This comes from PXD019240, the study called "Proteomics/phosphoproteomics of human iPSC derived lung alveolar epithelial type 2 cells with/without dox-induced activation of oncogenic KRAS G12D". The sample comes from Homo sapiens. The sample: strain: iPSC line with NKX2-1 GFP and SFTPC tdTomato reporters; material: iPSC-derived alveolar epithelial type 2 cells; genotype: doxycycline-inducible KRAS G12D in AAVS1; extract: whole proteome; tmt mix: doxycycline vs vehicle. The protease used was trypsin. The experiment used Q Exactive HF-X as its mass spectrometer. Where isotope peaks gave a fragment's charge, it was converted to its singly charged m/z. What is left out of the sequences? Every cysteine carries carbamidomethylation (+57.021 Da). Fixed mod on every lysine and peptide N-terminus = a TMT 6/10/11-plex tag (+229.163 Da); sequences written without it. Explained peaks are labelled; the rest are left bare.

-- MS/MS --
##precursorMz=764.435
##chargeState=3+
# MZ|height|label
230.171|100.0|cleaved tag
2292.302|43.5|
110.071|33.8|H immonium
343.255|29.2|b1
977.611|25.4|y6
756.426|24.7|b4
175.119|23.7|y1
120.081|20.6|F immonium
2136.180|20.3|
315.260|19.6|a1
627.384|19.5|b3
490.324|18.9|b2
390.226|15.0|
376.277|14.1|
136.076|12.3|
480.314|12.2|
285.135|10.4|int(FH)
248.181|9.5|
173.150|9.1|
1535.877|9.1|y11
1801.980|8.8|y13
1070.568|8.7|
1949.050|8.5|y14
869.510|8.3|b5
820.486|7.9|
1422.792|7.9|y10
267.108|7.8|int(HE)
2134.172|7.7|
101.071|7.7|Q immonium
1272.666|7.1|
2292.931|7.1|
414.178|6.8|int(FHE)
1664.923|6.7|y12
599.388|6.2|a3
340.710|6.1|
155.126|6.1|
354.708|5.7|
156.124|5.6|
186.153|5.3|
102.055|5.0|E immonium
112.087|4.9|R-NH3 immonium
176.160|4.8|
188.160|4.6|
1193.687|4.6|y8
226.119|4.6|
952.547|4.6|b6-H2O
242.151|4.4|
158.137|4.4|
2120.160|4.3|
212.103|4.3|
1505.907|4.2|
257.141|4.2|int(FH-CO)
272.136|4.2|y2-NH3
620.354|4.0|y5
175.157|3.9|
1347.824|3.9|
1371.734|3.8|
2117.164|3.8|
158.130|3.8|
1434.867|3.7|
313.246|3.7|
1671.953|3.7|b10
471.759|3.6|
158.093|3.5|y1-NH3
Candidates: {"IFHELTQTDKALFNR": 0.99}
PTMs: only the fixed ones; Formula: C99[13C]8H169N25[15N]2O28; Monoisotopic mass: 2290.2839 Da; Explained intensity: 62%; Backbone bonds with an ion: 9 of 14; Protein: C-1-tetrahydrofolate synthase, cytoplasmic (MTHFD1, P11586); Taxon: Homo sapiens; Order not shown by the fragments: T6-Q7, T8-D9, A11-N14